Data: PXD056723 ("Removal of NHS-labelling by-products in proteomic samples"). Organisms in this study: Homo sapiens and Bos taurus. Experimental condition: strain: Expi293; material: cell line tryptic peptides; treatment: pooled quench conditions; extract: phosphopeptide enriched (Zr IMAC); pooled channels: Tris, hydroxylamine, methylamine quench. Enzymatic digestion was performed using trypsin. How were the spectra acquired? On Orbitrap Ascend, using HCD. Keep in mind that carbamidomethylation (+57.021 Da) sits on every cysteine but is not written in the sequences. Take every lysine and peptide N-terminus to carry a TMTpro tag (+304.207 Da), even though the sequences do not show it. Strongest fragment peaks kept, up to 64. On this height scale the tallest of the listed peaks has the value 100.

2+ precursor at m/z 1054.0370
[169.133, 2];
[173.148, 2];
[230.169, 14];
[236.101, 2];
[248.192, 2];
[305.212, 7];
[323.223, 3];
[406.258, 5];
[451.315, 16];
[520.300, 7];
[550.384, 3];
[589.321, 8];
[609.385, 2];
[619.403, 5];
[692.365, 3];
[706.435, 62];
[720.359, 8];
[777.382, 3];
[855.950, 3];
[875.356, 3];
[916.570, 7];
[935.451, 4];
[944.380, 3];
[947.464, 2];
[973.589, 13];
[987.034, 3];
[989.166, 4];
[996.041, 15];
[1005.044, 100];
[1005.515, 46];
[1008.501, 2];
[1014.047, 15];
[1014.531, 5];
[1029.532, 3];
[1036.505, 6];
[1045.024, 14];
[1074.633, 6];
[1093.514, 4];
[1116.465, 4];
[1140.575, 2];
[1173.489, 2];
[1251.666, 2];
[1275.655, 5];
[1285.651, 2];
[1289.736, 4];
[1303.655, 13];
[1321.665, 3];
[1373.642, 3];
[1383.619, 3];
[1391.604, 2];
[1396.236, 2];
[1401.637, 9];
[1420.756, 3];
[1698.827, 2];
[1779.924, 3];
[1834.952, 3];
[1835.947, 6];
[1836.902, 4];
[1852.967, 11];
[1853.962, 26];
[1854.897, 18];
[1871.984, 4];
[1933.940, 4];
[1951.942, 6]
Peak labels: [(451.315, "y1 +K"), (609.385, "y3 +GT"), (706.435, "y4 +P"), (916.570, "y6 +PL"), (973.589, "y7 +G"), (1074.633, "y8 +T"), (1289.736, "y11 +GSA"), (1420.756, "y12 +M"), (406.258, "b1 +T"), (520.300, "b2 +N"), (875.356, "b5 +S[Phospho]MG"), (1401.637, "b11"), (589.321, "b3-H3PO4"), (720.359, "b4-H3PO4"), (777.382, "b5-H3PO4"), (944.380, "b6-H2O"), (935.451, "b7-H3PO4"), (1116.465, "b8-H2O"), (1093.514, "b9-H3PO4"), (1173.489, "b9-H2O"), (1303.655, "b11-H3PO4"), (1383.619, "b11-H2O"), (1005.044, "precursor-H3PO4++"), (1045.024, "precursor-H2O++"), (305.212, "tag ion")]
Interpretation: TNS[Phospho]MGSATGPLPGTK [very strong]
Theoretical neutral mass: 2106.0678 Da
Matched intensity: 55%
Stretches of unproven order: S6-A7, P10-L11, G13-T14